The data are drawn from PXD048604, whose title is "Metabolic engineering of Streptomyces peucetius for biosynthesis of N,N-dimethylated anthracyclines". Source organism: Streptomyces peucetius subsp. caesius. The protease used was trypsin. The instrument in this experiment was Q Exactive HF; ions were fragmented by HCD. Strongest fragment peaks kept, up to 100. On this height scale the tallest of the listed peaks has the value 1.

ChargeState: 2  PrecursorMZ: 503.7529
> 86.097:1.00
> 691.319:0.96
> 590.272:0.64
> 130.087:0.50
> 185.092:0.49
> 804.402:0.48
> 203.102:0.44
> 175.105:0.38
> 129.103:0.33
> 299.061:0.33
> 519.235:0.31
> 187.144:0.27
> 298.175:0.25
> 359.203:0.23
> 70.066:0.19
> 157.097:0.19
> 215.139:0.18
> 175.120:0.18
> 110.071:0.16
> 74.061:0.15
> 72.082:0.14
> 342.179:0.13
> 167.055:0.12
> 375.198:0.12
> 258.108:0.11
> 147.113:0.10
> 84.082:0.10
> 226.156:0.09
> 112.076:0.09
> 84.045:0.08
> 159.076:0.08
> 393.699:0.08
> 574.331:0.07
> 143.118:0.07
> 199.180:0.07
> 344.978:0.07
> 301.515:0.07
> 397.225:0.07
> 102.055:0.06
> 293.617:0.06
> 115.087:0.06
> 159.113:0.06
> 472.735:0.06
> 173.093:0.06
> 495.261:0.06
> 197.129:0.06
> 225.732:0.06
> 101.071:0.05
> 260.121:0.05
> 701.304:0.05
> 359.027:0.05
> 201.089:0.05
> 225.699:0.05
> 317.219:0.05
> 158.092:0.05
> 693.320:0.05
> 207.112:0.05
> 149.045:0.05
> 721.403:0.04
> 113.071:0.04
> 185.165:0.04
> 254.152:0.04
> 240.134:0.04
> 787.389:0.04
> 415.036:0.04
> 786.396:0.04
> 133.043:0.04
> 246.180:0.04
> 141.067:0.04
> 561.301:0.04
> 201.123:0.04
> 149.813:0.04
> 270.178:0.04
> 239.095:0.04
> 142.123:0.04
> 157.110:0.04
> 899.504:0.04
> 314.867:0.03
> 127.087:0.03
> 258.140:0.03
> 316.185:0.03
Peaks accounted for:
m/z 175.120: y1 +R
m/z 359.203: y3 +PS
m/z 519.235: y4 +C[+57.0215]
m/z 260.121: y4^2+
m/z 590.272: y5 +A
m/z 691.319: y6 +T
m/z 804.402: y7 +L
m/z 203.102: b2 +TT
m/z 316.185: b3 +L
m/z 157.110: y1-H2O
m/z 158.092: y1-NH3
m/z 342.179: y3-NH3
m/z 786.396: y7-H2O
m/z 393.699: y7-H2O^2+
m/z 185.092: b2-H2O
m/z 298.175: b3-H2O
m/z 74.061: a1
m/z 175.105: a2
m/z 173.093: TA internal
m/z 187.144: TL-CO internal
m/z 197.129: TL-H2O internal
m/z 215.139: TL internal
m/z 70.066: imm P
m/z 86.097: imm L/I
m/z 133.043: imm C(cam)
Rank 1: TTLTAC[+57.0215]PSR [0.99]
Theoretical neutral mass: 1005.4913 Da; Explained intensity: 60%; Bonds covered: 6 of 8; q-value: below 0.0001; From protein: ABC transporter permease subunit (OGH68_25155, A0ABY6ILL1); Location: 64-72; Taxon: Streptomyces peucetius